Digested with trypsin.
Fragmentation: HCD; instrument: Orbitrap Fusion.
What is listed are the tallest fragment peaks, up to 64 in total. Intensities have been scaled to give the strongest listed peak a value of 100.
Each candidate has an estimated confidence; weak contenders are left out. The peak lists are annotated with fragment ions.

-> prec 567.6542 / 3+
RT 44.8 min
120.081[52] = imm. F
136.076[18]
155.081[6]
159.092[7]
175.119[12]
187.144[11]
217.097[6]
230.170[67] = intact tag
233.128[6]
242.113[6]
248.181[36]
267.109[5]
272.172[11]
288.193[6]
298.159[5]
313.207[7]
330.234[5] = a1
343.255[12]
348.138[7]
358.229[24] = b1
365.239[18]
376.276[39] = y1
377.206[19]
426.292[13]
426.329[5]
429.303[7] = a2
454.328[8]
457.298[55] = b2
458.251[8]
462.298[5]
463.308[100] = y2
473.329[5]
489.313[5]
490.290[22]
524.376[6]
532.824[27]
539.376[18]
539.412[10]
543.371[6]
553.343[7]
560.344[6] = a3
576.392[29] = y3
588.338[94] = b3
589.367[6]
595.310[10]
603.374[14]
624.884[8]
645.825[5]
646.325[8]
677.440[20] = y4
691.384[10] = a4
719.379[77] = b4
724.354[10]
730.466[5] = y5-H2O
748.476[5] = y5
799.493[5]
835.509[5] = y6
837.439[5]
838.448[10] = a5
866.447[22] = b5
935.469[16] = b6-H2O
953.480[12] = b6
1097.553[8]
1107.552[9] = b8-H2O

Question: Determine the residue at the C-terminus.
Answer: Lysine (K)

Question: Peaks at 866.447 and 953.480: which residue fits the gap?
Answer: Gap: 87.033 | Match: serine (S) | Residue mass: 87.032

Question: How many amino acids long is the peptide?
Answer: 11 residues in total.

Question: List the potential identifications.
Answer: [TMT6plex]-QVMMFSATLSK[TMT6plex] (near certain)

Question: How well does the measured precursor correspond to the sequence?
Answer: Error +0.1 ppm vs. calculated m/z 567.6542.

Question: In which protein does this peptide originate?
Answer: Spliceosome RNA helicase Ddx39b (Ddx39b, Q63413), residues 223 to 233.